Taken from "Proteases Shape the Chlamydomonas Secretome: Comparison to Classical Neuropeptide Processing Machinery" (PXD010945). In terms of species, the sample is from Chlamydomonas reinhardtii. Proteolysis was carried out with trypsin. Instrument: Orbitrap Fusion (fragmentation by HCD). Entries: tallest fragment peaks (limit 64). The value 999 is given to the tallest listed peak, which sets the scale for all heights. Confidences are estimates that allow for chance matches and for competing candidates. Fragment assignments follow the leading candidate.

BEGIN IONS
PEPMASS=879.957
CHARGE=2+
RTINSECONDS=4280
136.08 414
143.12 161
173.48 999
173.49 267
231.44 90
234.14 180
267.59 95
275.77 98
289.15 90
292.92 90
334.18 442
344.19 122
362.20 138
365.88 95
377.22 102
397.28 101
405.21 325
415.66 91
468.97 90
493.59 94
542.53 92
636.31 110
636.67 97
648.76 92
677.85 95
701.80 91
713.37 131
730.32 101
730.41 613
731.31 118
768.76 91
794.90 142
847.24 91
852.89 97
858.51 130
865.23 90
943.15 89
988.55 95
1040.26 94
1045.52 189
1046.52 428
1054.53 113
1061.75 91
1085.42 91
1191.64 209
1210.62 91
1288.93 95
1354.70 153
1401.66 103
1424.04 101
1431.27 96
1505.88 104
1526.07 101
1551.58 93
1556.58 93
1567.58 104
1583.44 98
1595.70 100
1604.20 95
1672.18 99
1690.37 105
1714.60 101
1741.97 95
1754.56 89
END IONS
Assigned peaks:
ion	m/z
y2 +SK	234.14
y3 +Q	362.20
y7	730.41
y8 +K	858.51
y11 +GFE	1191.64
y12 +Y	1354.70
y12(2+)	677.85
y13(2+) +A	713.37
y14(2+) +Y	794.90
b3 +GIY	334.18
b4 +A	405.21
y3-H2O	344.19
a2	143.12
a4	377.22
Y immonium	136.08
Likeliest peptide: GIYAYGFEKPSAIQSK
Estimated probability: 99%
Modifications: none
Theoretical neutral mass: 1757.8988 Da
Share of listed intensity explained: 35%
Cleavages seen: 8 of 15
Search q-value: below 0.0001
Neutral mass: 1757.899 Da
Residues whose order the peaks leave open: G1-I2, G6-E8, P10-I13, S15-K16